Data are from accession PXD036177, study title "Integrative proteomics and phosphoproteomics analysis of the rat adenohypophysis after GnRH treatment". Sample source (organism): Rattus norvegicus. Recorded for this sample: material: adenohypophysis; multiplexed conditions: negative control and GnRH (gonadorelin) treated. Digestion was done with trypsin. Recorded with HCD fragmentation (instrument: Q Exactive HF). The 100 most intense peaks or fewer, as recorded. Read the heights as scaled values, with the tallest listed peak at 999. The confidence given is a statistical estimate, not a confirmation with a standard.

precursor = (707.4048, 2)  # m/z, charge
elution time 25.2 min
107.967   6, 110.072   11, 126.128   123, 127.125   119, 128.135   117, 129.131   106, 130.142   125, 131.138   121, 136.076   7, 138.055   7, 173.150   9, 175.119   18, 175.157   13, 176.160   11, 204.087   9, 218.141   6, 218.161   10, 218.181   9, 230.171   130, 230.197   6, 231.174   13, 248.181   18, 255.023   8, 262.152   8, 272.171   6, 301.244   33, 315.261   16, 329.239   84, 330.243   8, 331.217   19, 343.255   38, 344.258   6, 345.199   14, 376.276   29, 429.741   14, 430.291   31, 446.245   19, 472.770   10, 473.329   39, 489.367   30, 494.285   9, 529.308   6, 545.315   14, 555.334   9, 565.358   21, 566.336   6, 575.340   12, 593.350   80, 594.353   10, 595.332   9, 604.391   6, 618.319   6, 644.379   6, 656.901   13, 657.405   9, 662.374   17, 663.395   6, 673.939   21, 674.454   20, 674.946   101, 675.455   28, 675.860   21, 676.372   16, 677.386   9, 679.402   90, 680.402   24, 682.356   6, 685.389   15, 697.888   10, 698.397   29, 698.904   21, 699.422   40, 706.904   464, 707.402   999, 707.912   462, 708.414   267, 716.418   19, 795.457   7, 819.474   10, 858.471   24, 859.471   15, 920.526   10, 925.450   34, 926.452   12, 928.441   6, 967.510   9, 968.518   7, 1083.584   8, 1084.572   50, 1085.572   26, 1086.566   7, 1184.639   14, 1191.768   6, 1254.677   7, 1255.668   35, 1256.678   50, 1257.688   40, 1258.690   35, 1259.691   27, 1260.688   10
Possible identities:
1) [TMT6plex]-TYTSQDLK[TMT6plex] 0.75
Precursor neutral mass: 1412.795 Da
Peak annotations: [(126.13, "tag reporter"), (127.13, "tag reporter"), (128.14, "tag reporter"), (129.13, "tag reporter"), (130.14, "tag reporter"), (131.14, "tag reporter"), (136.08, "immonium Y"), (230.17, "intact tag"), (231.17, "intact tag iso1"), (331.22, "b1"), (376.28, "y1"), (489.37, "y2"), (494.29, "b2"), (595.33, "b3"), (604.39, "y3"), (682.36, "b4"), (698.40, "precursor-H2O(2+)"), (698.90, "precursor-H2O(2+) iso1"), (707.40, "precursor(2+)"), (819.47, "y5"), (920.53, "y6"), (925.45, "b6"), (926.45, "b6 iso1"), (1083.58, "y7")]